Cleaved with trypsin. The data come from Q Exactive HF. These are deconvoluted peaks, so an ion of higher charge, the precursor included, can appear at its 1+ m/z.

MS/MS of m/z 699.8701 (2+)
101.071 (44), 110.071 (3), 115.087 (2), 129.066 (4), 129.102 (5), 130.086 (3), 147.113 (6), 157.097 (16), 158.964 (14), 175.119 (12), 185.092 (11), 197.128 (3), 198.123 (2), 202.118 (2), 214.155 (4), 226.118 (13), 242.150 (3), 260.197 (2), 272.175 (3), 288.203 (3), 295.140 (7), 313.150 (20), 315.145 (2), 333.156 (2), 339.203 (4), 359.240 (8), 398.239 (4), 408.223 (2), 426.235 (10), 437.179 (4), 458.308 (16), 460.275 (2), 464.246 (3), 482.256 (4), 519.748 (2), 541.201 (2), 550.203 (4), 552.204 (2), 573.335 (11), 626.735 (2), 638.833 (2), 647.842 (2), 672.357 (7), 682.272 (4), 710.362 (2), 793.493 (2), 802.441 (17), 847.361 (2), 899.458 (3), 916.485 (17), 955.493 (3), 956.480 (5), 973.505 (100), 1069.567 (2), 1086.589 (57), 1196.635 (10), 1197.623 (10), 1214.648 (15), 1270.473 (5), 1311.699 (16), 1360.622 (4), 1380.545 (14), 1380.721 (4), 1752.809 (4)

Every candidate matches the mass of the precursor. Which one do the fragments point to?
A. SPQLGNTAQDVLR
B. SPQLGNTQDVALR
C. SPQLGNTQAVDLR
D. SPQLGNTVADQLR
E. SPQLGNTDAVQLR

Answer: B, SPQLGNTQDVALR.

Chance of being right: 99%
What each peak is:
175.119	y1 +R
288.203	y2 +L
359.240	y3 +A
458.308	y4 +V
573.335	y5 +D
802.441	y7 +TQ
916.485	y8 +N
973.505	y9 +G
1086.589	y10 +L
1214.648	y11 +Q
1311.699	y12 +P
185.092	b2 +SP
313.150	b3 +Q
426.235	b4 +L
899.458	y8-NH3
955.493	y9-H2O
956.480	y9-NH3
1069.567	y10-NH3
1196.635	y11-H2O
1197.623	y11-NH3
647.842	y12-NH3^2
295.140	b3-H2O
408.223	b4-H2O
157.097	a2
398.239	a4
198.123	int PQ-CO
214.155	int QL-CO
226.118	int PQ
242.150	int QL
339.203	int PQL
101.071	imm Q